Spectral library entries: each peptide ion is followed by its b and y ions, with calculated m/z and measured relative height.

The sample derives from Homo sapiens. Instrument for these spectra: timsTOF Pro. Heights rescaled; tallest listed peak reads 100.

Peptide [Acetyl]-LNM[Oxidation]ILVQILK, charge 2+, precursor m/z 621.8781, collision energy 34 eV
260.1969	29	y2
270.1448	23	b2
373.2809	43	y3
417.1802	51	b3
501.3395	43	y4
530.2643	40	b4
600.4079	55	y5
643.3484	62	b5
713.4920	100	y6
742.4167	14	b6
826.5760	38	y7
973.6115	14	y8
1087.6544	26	y9

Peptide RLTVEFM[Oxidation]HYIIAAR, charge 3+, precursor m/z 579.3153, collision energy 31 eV
270.1924	10	b2
317.1932	32	y3
371.2401	11	b3
373.7134	16	b6^2
422.2454	26	y7^2
430.2773	33	y4
447.2311	15	b7^2
470.3085	6	b4
495.7631	16	y8^2
515.7606	27	b8^2
543.3613	96	y5
569.2973	20	y9^2
597.2922	23	b9^2
599.3511	78	b5
653.8343	12	b10^2
706.4246	100	y6
710.3763	9	b11^2
745.8948	16	b12^2
746.4196	37	b6
843.4835	35	y7
893.4550	15	b7
990.5189	16	y8
1030.5139	12	b8

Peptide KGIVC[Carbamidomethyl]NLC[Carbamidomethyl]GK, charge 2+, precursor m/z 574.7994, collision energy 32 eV
364.1649	100	y3
398.2762	54	b4
477.2490	73	y4
591.2919	69	y5
672.3497	63	b6
751.3226	63	y6
785.4338	47	b7
850.3910	44	y7
945.4645	11	b8
963.4750	25	y8
1020.4965	45	y9

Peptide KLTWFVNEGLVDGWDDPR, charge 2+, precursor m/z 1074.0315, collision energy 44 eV
272.1717	100	y2
343.2340	47	b3
387.1987	43	y3
529.3133	26	b4
745.3264	67	y6
889.4930	22	b7
1075.5571	49	b9

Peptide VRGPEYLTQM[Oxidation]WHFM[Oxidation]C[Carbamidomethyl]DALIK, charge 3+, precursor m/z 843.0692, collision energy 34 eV
260.1969	81	y2
373.2809	100	y3
444.3181	43	y4
458.7480	83	b8^2
539.2936	46	b5
575.7728	83	y9^2
689.3347	86	b11^2
702.3569	56	b6
757.8641	11	b12^2
815.4410	52	b7
1042.4448	60	b16^2
1044.5472	41	b9
1077.9634	27	b17^2
1134.5054	51	b18^2
1136.5154	73	y18^2
1150.5383	45	y9
1191.5826	12	b10
1483.6531	55	y11

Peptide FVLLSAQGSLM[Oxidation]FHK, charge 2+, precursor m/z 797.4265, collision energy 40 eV
247.1441	17	b2
360.2282	100	b3
431.2401	82	y3
473.3122	35	b4
560.3442	13	b5
578.2755	74	y4
778.3916	87	y6
835.4131	53	y7
963.4717	55	y8
1034.5088	14	y9
1121.5408	48	y10
1234.6249	32	y11
1347.7090	29	y12

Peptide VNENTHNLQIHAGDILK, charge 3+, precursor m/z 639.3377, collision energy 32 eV
214.1186	62	b2
260.1969	52	y2
343.1612	25	b3
373.2809	57	y3
377.2163	42	y7^2
433.7584	22	y8^2
457.2041	39	b4
461.7225	39	b8^2
488.3079	7	y4
525.7518	67	b9^2
545.3293	41	y5
554.3297	42	y10^2
558.2518	40	b5
611.3511	58	y11^2
616.3665	60	y6
650.8233	56	b11^2
679.8806	54	y12^2
686.3419	41	b12^2
695.3107	77	b6
714.8525	30	b13^2
730.4044	89	y13^2
753.4254	100	y7
772.3660	55	b14^2
787.4259	43	y14^2
809.3536	34	b7
828.9081	93	b15^2
851.9472	53	y15^2
866.5094	28	y8
885.4501	32	b16^2
908.9686	41	y16^2
922.4377	36	b8
994.5680	17	y9
1050.4963	18	b9
1107.6521	23	y10
1163.5803	27	b10
1221.6949	16	y11

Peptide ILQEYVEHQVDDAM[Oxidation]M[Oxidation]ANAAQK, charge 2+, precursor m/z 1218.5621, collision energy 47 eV
275.1714	57	y2
484.2766	49	b4
602.3256	80	y6
647.3399	11	b5
746.4083	10	b6
875.4509	75	b7
896.3964	28	y8
967.4336	100	y9
1012.5098	65	b8
1082.4604	67	y10
1140.5684	30	b9
1296.5559	41	y12
1354.6638	10	b11
1687.7632	25	b14

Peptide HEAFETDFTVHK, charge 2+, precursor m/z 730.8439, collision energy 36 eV
267.1088	47	b2
284.1717	25	y2
338.1459	8	b3
383.2401	29	y3
484.2878	25	y4
485.2143	9	b4
614.2569	9	b5
631.3562	80	y5
715.3046	42	b6
746.3832	100	y6
830.3315	27	b7
976.4734	61	y8
977.4000	49	b8
1078.4476	34	b9
1123.5419	24	y9
1177.5160	21	b10
1194.5790	62	y10
1314.5750	43	b11
1323.6216	39	y11

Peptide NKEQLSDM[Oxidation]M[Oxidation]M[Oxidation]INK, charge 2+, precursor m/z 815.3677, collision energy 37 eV
243.1452	68	b2
372.1878	75	b3
374.2398	43	y3
613.3304	32	b5
668.3106	46	y5
815.3460	100	y6
815.3893	45	b7
1017.4050	23	y8
1130.4890	18	y9

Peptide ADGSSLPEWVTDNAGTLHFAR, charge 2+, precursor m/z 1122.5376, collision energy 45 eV
530.2834	95	y4
531.2409	100	b6
757.3363	66	b8
943.4156	38	b9
1042.4840	36	b10
1101.5436	13	y10
1202.5913	48	y11
1258.5586	44	b12